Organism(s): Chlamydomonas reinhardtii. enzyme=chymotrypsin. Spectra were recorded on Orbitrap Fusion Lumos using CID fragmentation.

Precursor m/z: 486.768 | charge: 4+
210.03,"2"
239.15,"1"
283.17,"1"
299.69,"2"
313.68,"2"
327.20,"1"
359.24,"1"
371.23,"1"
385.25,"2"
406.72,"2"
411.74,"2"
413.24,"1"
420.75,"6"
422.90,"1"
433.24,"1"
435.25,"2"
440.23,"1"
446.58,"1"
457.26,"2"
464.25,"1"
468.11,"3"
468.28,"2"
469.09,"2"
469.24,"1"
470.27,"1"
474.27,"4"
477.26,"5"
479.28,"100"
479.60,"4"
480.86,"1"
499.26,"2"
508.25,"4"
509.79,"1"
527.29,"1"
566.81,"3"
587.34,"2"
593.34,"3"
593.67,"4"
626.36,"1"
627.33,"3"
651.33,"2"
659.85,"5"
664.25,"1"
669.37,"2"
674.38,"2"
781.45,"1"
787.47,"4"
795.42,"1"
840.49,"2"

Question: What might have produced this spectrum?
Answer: ARIDAVDANAIRAVADRF (confidence 99%)

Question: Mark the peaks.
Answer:
ion	m/z
y4	508.25
y8^2	474.27
y9^2	509.79
y10^2	566.81
y12^2	659.85
y12^3	440.23
b5	527.29
b6	626.36
b6^2	313.68
b8^2	406.72
b10^2	499.26
b12^3	422.90
b13^2	669.37
b13^3	446.58
b14^3	479.60
y12-NH3^2	651.33

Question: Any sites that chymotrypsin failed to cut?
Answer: None.